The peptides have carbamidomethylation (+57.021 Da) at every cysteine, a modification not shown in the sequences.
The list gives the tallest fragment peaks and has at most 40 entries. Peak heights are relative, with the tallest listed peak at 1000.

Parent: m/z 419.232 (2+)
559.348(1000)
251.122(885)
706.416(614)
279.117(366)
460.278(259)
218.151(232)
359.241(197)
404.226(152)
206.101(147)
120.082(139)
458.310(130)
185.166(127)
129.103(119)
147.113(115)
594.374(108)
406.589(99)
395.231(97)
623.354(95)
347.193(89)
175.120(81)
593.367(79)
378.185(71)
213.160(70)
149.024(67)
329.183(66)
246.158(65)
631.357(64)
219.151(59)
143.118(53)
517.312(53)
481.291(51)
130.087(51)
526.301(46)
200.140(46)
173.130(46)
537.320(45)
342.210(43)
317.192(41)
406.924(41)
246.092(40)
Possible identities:
* MFVLEAK | high
Modifications: none
Formula: C39H64N8O10S
Explained intensity: 69%
Bond coverage: 6 of 6
From protein: Disrupted in schizophrenia 1 protein (DISC1, Q9NRI5)
Protein positions: 476-482
Precursor neutral mass: 836.449 Da
Residues the ladder does not order: none
Assignments:
* 559.348 = y5
* 251.122 = a2
* 706.416 = y6
* 279.117 = b2
* 460.278 = y4
* 218.151 = y2
* 120.082 = immonium F
* 185.166 = VL-CO internal
* 129.103 = y1-H2O
* 147.113 = y1
* 347.193 = y3
* 378.185 = b3
* 213.160 = VL internal
* 329.183 = y3-H2O
* 130.087 = y1-NH3
* 200.140 = y2-H2O

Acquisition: The sample originates from Homo sapiens. Protease for the digest: trypsin. Fragmentation | HCD.